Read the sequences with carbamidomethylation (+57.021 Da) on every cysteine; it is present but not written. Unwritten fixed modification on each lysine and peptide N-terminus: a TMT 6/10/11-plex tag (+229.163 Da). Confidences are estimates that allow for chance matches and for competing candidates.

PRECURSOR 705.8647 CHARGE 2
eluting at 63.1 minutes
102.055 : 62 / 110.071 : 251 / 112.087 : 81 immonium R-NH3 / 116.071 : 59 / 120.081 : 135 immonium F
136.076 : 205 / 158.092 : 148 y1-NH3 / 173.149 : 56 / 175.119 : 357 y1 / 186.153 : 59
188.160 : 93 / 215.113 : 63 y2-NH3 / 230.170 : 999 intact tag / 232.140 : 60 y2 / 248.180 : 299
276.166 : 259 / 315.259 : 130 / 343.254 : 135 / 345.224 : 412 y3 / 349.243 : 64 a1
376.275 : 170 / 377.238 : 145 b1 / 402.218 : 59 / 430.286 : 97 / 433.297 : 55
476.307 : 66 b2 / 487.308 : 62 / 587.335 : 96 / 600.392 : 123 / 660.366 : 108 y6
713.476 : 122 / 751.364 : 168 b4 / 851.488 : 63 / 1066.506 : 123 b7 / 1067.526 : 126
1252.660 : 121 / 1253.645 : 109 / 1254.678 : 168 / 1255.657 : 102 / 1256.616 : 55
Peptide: FVCDVTDLGR, 99%
Molecular formula: C58[13C]4H100N15[15N]O19S; Precursor mass error: -1.9 ppm; Explained intensity: 48%; Bond coverage: 6 of 9; Protein: Integrin alpha-IIb (itga2b, A0A669C3M4); Location: 887-896; Observed mass: 1409.715 Da

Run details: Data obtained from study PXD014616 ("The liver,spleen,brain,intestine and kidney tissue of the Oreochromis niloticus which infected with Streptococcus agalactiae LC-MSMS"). The sample was prepared from Oreochromis niloticus niloticus. Digestion: trypsin. The instrument in this experiment was Q Exactive; ions were fragmented by HCD.